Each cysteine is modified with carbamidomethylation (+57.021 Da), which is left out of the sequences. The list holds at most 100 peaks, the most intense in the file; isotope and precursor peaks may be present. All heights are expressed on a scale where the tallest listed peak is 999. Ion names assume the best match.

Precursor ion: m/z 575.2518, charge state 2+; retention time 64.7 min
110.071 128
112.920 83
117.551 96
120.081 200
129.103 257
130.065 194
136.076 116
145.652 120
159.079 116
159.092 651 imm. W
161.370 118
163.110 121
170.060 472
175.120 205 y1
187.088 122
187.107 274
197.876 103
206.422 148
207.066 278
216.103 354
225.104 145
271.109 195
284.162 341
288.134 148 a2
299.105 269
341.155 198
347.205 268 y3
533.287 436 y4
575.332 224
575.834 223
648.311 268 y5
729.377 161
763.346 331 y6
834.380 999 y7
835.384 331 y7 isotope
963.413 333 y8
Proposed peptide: WEADDWATR [99%]
Precursor error: +0.3 ppm | Intensity explained: 44% | Termini: one end was not made by the enzyme

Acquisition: The material is from Arabidopsis thaliana. Experimental condition: genotype: PRR9:PRR9-GFP transgenic; material: seedlings; treatment: blue light 40 µmol m-2 s-1; time: 5 h blue light from ZT0 (ZT5); medium: MS medium with 3% sucrose; extract: GFP-Trap immunoprecipitation of PRR9-GFP, on-bead trypsin digest. For digestion, trypsin was used. Which instrument and fragmentation? Orbitrap Fusion Lumos and HCD.